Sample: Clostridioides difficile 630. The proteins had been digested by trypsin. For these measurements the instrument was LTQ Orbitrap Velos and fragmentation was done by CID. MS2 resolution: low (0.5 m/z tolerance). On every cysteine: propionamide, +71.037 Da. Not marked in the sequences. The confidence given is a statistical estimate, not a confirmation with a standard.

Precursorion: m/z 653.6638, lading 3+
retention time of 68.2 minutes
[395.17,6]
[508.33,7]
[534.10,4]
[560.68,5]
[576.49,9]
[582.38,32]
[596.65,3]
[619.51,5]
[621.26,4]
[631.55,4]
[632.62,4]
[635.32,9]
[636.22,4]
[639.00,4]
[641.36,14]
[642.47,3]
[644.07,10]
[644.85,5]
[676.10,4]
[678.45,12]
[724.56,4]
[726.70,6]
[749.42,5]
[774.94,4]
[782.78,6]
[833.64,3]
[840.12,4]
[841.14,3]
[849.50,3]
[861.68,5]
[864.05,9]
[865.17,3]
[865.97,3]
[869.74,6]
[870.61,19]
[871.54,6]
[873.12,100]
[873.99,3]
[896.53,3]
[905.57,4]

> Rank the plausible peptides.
{"TLPVTYDDGTFAGIITM[Oxidation]K": "secure, 99%"}

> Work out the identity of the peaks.
y3: 395.17
y4: 508.33
y6: 678.45
y7: 749.42
y8: 896.53
y14^2: 774.94
y16^2: 873.12
b8: 905.57
b12^2: 641.36
y11-H2O^2: 576.49
y16-H2O^2: 864.05

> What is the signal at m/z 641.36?
mz=641.36; ion=b12^2; description=the first 12 residues (TLPVTYDDGTFA), charge 2+

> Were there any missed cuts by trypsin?
Zero missed sites.

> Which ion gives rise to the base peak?
The ion at m/z 873.12 is y16^2, corresponding to the last 16 residues (PVTYDDGTFAGIITMK), charge 2+.

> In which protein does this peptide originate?
inorganic diphosphatase (ppaC, Q18D73), residues 98 to 115.